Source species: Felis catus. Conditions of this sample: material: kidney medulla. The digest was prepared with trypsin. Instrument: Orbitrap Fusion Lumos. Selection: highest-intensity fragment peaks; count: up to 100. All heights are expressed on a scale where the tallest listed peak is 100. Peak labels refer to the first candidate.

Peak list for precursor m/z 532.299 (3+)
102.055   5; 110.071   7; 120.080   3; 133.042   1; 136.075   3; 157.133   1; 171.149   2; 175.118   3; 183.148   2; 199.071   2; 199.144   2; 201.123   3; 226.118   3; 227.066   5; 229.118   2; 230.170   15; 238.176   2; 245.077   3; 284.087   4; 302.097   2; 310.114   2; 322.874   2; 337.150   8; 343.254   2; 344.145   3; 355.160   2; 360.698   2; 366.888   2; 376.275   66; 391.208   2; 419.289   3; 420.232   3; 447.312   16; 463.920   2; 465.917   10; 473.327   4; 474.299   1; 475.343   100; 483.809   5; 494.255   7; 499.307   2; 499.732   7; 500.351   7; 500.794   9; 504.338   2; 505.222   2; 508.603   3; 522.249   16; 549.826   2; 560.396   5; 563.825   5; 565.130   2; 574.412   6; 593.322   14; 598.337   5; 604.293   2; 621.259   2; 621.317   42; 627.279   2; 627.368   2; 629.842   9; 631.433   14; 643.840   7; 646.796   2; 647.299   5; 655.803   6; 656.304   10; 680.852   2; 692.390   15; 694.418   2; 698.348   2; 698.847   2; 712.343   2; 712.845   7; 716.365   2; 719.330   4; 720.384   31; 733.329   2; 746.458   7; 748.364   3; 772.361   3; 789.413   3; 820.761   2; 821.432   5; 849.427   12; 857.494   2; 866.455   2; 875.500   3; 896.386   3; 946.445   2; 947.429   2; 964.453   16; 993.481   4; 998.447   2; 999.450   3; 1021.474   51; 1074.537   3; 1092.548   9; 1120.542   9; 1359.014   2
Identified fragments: [(376.275, "y1 +K(+229.16)"), (475.343, "y2 +V"), (238.176, "y2 2+"), (574.412, "y3 +V"), (631.433, "y4 +G"), (746.458, "y5 +D"), (875.500, "y6 +E"), (391.208, "b3 +RFS"), (522.249, "b4 +M"), (621.317, "b5 +V"), (720.384, "b6 +V"), (360.698, "b6 2+"), (849.427, "b7 +E"), (964.453, "b8 +D"), (1021.474, "b9 +G"), (1120.542, "b10 +V"), (857.494, "y6-H2O"), (505.222, "b4-NH3"), (604.293, "b5-NH3"), (946.445, "b8-H2O"), (947.429, "b8-NH3"), (494.255, "a4"), (593.322, "a5"), (692.390, "a6"), (821.432, "a7"), (993.481, "a9"), (1092.548, "a10"), (171.149, "internal-VV-CO"), (199.144, "internal-VV"), (201.123, "internal-VE-CO"), (227.066, "internal-ED-H2O"), (229.118, "internal-VE"), (245.077, "internal-ED"), (284.087, "internal-EDG-H2O"), (302.097, "internal-EDG"), (344.145, "internal-VED"), (102.055, "Imm-E"), (120.080, "Imm-F"), (230.170, "whole tag")]
Proposed peptide: RFSMVVEDGVVK(+229.16)
ID confidence: 0.99
Modifications: a TMT 6/10/11-plex tag on K12; Elemental formula: C68[13C]4H120N17[15N]O20S; From protein: Peroxiredoxin-5 (A0ABI7YRC6); Location: 126-137; Taxon: Felis catus